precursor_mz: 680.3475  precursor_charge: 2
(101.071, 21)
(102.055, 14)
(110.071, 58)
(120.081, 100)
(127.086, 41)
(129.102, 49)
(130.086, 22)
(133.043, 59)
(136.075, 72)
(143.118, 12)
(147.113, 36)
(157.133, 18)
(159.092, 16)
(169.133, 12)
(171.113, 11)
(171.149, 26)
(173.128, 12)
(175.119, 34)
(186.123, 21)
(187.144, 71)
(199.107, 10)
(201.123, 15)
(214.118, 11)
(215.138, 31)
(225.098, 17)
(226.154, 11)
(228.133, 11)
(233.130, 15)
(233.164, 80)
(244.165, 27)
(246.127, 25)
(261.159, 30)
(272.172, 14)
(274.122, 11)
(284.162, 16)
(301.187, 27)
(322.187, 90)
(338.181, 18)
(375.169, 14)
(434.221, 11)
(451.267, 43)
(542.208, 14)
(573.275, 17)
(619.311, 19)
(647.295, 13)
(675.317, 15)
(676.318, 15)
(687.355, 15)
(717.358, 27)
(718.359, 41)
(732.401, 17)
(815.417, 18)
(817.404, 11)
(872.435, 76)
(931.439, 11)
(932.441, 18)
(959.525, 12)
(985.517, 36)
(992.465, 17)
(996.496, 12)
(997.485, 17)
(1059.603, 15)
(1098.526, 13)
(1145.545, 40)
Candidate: TLC[Carbamidomethyl]LGGAHIDFR
How sure: almost certain
Molecular formula: C59H94N18O17S | Matched intensity: 39% | From protein: SH3 and multiple ankyrin repeat domains protein 1 (Shank1, D3YZU1) | Species: Mus musculus
Interpreted peaks: 110.07 (imm. H); 120.08 (imm. F); 133.04 (imm. C(cam)); 175.12 (y1); 187.14 (a2); 215.14 (b2); 228.13 (int LGG); 322.19 (y2); 375.17 (b3); 573.28 (y10++); 687.36 (y5); 815.42 (y7); 872.44 (y8); 985.52 (y9); 1145.55 (y10)

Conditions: Organism: Mus musculus. The sample: genotype: wild type. The proteins had been digested by trypsin. Run on Q Exactive Plus, fragmented with HCD.